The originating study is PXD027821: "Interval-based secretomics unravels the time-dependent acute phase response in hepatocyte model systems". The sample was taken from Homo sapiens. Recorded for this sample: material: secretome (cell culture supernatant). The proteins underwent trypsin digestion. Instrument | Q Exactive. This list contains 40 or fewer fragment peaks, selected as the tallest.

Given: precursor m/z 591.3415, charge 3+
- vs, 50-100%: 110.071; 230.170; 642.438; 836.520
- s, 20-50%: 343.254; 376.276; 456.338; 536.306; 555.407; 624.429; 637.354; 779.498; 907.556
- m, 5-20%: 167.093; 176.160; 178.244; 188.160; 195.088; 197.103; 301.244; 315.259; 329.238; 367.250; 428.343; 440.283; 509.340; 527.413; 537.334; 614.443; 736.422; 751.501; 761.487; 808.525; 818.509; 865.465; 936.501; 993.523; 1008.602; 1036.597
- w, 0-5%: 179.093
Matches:
  [+229.1629]-LLVSHGAEVTC[+57.0215]K[+229.1629], 0.99
Modifications: a TMT 6/10/11-plex tag on the N-terminus, carbamidomethylation on C11 and a TMT 6/10/11-plex tag on K12 | Formula: C72[13C]8H136N18[15N]2O22S | Monoisotopic mass: 1771.0068 Da | Precursor error: -2.3 ppm | Bond coverage: 11 of 11 | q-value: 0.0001 | Protein: Serine/threonine-protein phosphatase 6 regulatory ankyrin repeat subunit A (ANKRD28, O15084) | Position in protein: 191-202 | Stretches of unproven order: none
What each peak is:
- 376.276: y1
- 536.306: y2
- 637.354: y3
- 736.422: y4
- 865.465: y5
- 936.501: y6
- 993.523: y7
- 343.254: b1
- 456.338: b2
- 555.407: b3
- 642.438: b4
- 779.498: b5
- 836.520: b6
- 907.556: b7
- 1036.597: b8
- 624.429: b4-18
- 761.487: b5-18
- 818.509: b6-18
- 315.259: a1
- 428.343: a2
- 527.413: a3
- 614.443: a4
- 751.501: a5
- 808.525: a6
- 1008.602: a8
- 167.093: HG-28 internal
- 195.088: HG internal
- 110.071: imm(H)
- 230.170: cleaved tag